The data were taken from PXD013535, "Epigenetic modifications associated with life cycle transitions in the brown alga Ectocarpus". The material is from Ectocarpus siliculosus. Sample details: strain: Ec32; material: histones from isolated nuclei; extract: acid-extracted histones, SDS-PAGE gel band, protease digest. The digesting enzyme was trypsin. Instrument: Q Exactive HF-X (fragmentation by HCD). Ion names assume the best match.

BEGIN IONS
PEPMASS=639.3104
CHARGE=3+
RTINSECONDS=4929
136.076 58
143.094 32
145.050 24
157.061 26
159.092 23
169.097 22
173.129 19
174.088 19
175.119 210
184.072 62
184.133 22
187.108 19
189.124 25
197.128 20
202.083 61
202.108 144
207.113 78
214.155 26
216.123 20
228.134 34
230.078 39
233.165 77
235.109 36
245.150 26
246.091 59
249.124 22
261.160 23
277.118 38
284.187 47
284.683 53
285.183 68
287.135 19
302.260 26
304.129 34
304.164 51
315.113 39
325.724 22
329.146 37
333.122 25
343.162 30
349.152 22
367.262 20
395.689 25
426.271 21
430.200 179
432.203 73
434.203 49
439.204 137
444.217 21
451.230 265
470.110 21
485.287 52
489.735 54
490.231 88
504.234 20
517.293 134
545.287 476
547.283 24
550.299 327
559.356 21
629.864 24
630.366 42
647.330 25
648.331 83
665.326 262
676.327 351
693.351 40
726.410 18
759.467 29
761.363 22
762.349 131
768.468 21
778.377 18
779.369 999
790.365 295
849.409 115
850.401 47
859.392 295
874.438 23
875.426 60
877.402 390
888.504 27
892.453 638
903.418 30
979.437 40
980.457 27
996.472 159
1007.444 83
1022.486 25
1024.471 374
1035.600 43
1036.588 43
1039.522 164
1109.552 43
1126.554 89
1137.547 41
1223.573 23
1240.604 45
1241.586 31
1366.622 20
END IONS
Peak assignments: internal-NS-CO 174.09; y1 175.12; internal-NS-H2O 184.07; internal-NS 202.08; internal-SF-CO 207.11; internal-IN 228.13; internal-ND 230.08; internal-FI-CO 233.17; internal-SF 235.11; internal-MN 246.09; internal-FE-CO 249.12; internal-FI 261.16; internal-FE 277.12; y2-NH3 287.14; y2 304.16; internal-MNS-H2O 315.11; internal-NDV 329.15; internal-MNS 333.12; internal-IND 343.16; internal-NSF 349.15; b7++ 395.69; b8-H2O++ 430.20; b4 432.20; y3-NH3 434.20; b8++ 439.20; y3 451.23; internal-FIND 490.23; a5 517.29; b5 545.29; y4 550.30; a6 648.33; y5 665.33; b6 676.33; y6-H2O 761.36; y6-NH3 762.35; y6 779.37; b7 790.37; a8 849.41; b8-H2O 859.39; y7-H2O 874.44; y7-NH3 875.43; b8 877.40; y7 892.45; a9 996.47; b9-NH3 1007.44; y8-NH3 1022.49; b9 1024.47; y8 1039.52; y9 1126.55; b10 1137.55; y10-NH3 1223.57; y10 1240.60; b12 1366.62
Leading candidate: RGMSIMNSFINDVFER
Est. probability: 99%
Next best: -
Mods: none | Molecular formula: C82H130N24O25S2 | Theoretical neutral mass: 1914.9080 Da | Precursor mass error: +0.7 ppm | Explained intensity: 83% | Bond coverage: 12 of 15 | Precursor neutral mass: 1914.909 Da